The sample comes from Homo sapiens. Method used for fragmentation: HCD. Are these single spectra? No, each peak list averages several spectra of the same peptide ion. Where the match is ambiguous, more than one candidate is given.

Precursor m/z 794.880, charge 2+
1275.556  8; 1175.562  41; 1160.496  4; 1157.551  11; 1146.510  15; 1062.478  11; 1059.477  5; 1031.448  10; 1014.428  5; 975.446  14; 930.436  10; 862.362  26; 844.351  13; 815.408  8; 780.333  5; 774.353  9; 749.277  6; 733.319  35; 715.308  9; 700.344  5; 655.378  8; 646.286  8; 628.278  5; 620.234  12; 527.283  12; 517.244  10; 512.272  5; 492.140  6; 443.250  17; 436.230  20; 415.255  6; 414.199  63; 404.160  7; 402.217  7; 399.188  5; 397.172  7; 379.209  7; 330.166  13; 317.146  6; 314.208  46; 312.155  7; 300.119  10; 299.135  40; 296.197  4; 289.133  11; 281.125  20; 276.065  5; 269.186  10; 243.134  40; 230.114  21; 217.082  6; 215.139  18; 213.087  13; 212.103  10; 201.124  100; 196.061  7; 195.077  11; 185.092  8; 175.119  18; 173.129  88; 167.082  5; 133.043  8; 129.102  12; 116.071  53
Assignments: 116.071 (y1); 230.114 (y2); 317.146 (y3); 414.199 (y4); 527.283 (y5); 655.378 (y6); 815.408 (y7); 930.436 (y8); 1059.477 (y9); 1146.510 (y10); 1275.556 (y11); 201.124 (b2); 314.208 (b3); 443.250 (b4); 774.353 (b7); 1062.478 (b9); 1175.562 (b10); 212.103 (y2-H2O); 213.087 (y2-NH3); 299.135 (y3-H2O); 300.119 (y3-NH3); 397.172 (y4-NH3); 296.197 (b3-H2O); 512.272 (b5-H2O); 1157.551 (b10-H2O); 173.129 (a2); 415.255 (a4); 167.082 (internal-PS-H2O); 185.092 (internal-PS); 215.139 (internal-LE-CO); 217.082 (internal-ES); 243.134 (internal-LE); 276.065 (internal-DC(+57.02)); 289.133 (internal-C(+57.02)K); 312.155 (internal-LES-H2O); 330.166 (internal-LES); 402.217 (internal-C(+57.02)KL); 404.160 (internal-DC(+57.02)K); 492.140 (internal-SEDC(+57.02)); 517.244 (internal-DC(+57.02)KL); 133.043 (immonium C(cam))
Assignment: SLLESEDC(+57.02)KLPSNP (very strong, 99%)
Calculated mass: 1587.7450 Da
Share of listed intensity explained: 74%